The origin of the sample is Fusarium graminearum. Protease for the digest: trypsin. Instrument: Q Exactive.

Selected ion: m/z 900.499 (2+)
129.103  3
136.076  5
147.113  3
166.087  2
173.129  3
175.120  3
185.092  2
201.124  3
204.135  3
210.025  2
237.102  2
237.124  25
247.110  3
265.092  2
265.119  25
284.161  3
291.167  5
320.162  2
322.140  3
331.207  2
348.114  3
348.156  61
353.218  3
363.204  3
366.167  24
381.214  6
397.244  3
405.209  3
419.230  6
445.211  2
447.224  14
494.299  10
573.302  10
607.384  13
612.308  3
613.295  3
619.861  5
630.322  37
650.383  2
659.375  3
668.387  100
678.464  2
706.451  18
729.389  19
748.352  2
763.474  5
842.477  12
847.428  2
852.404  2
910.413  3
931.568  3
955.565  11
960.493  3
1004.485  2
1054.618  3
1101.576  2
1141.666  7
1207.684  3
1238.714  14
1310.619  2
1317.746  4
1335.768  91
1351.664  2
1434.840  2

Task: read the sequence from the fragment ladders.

The precursor ion at m/z 900.499 carries charge 2+, so its neutral mass is 1798.983 Da.

We read the y series from the C-terminus, starting from water plus a proton (19.018):
y1 147.113: +128.095 = K
y2 204.135: +57.022 = G
y3 291.167: +87.032 = S
y4 405.209: +114.042 = N
y6 573.302: +168.093 = a gap (could be A + P, in either order)
y7 630.322: +57.020 = G
y8 729.389: +99.067 = V
y9 842.477: +113.088 = L/I
y10 955.565: +113.088 = L/I
y12 1141.666: +186.101 = a gap (could be S + V, in either order)
y13 1238.714: +97.048 = P
y14 1335.768: +97.054 = P
y15 1434.840: +99.072 = V
From the final y ion to the whole peptide (MH+): 365.15 = an unresolved gap

b series | from N-terminus | start H+ (1.007):
b2 265.119: +264.112 = a gap (could be T + Y, in either order)
b3 366.167: +101.048 = T

Reading, N- to C-terminus: [264.112]TVPP[186.101]LLVG[168.093]NSGK (unresolved stretches are given as masses). Each L may be isoleucine.

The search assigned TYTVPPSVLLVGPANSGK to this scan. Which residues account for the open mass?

- TY: calculated 264.111, observed 264.112
- SV: calculated 186.100, observed 186.101
- PA: calculated 168.090, observed 168.093
Total: 1798.983 Da calculated, 1798.983 Da from the precursor.

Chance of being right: 0.99
Fragment ions:
* 147.11 = y1
* 204.14 = y2
* 291.17 = y3
* 405.21 = y4
* 573.30 = y6
* 630.32 = y7
* 729.39 = y8
* 842.48 = y9
* 955.57 = y10
* 1141.67 = y12
* 1238.71 = y13
* 619.86 = y13++
* 1335.77 = y14
* 668.39 = y14++
* 1434.84 = y15
* 265.12 = b2
* 366.17 = b3
* 129.10 = y1-H2O
* 612.31 = y7-H2O
* 613.30 = y7-NH3
* 1317.75 = y14-H2O
* 247.11 = b2-H2O
* 348.16 = b3-H2O
* 447.22 = b4-H2O
* 237.12 = a2
* 173.13 = TV-CO internal
* 185.09 = PS internal
* 201.12 = TV internal
* 284.16 = PSV internal
* 381.21 = VPPS internal
* 397.24 = PSVL internal
* 494.30 = PPSVL internal
* 607.38 = PPSVLL internal
* 136.08 = imm(Y)